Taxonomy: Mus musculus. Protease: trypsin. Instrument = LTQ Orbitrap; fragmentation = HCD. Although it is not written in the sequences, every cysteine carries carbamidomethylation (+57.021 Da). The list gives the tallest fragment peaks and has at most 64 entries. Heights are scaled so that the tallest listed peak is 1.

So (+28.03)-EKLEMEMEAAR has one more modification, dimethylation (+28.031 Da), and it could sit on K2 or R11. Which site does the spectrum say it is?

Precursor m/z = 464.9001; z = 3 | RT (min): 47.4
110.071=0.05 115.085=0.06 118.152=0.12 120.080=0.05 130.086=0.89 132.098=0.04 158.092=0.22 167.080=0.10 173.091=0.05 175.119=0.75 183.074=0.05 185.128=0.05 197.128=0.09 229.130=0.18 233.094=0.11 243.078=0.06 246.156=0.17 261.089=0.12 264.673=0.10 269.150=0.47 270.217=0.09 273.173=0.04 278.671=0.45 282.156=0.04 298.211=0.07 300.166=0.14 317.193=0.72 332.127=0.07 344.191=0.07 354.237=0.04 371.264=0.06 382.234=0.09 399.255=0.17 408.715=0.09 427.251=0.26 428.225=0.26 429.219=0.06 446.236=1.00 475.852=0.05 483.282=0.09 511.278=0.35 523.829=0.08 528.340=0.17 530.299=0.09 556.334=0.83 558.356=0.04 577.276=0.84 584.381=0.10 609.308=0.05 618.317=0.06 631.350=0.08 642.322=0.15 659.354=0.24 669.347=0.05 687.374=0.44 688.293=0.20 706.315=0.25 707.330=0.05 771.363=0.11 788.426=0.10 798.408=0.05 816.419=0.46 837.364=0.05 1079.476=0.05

Assigned site K2: (+28.03)-EK(+28.03)LEMEMEAAR. A modification at K2 accounts for y(4) at 446.236, b(4) at 556.334 and y(5) at 577.276, whereas one at R11 does not.

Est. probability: 0.90
Peak identities: 130.086: a(1) | 158.092: y(1)-NH3 | 175.119: y(1) | 229.130: y(2)-NH3 | 233.094: int(EM-CO) | 243.078: int(EM-H2O) | 246.156: y(2) | 261.089: int(EM) | 270.217: int(K(+28.03)L) | 278.671: b(4)(2+) | 300.166: y(3)-NH3 | 317.193: y(3) | 332.127: int(MEA) | 344.191: b(5)(2+) | 408.715: b(6)(2+) | 428.225: y(4)-H2O | 446.236: y(4) | 528.340: a(4) | 530.299: int(K(+28.03)LEM) | 556.334: b(4) | 577.276: y(5) | 609.308: y(10)-H2O(2+) | 687.374: b(5) | 706.315: y(6) | 788.426: a(6) | 798.408: b(6)-H2O | 816.419: b(6) | 837.364: y(7) | 1079.476: y(9)